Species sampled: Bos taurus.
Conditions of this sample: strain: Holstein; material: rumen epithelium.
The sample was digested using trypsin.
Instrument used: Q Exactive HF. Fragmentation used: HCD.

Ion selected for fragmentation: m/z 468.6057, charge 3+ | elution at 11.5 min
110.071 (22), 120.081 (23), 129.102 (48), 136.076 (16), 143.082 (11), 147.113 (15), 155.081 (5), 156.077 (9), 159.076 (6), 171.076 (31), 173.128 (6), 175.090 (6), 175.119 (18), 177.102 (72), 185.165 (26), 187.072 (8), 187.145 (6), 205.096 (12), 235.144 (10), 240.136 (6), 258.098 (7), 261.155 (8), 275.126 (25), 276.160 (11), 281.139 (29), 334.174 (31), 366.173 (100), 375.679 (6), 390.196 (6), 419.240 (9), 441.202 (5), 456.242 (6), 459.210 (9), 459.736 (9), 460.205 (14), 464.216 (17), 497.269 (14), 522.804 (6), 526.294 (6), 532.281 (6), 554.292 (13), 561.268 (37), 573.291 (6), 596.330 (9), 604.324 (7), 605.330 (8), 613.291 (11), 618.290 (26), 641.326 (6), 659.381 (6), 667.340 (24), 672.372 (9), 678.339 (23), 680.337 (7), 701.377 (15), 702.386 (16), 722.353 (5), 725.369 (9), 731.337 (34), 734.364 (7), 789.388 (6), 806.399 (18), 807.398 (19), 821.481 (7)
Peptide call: VLKTAHIDIHKE
Assignment confidence: 90%
Modified residues: none | Formula: C63H106N18O18 | Theoretical neutral mass: 1402.7932 Da | Explained intensity: 7% | Cleavages seen: 4 of 11 | Source protein: Protein S100-A12 (S100A12, P79105) | Position in protein: 81-92 | Protein's organism: Bos taurus | Measured neutral mass: 1402.795 Da | Residues whose order the peaks leave open: V1-L2, T4-I7, I9-E12
Matched peaks: {"110.071": "H immonium", "185.165": "a2", "526.294": "y4", "532.281": "y9^2", "596.330": "y10^2", "641.326": "y5"}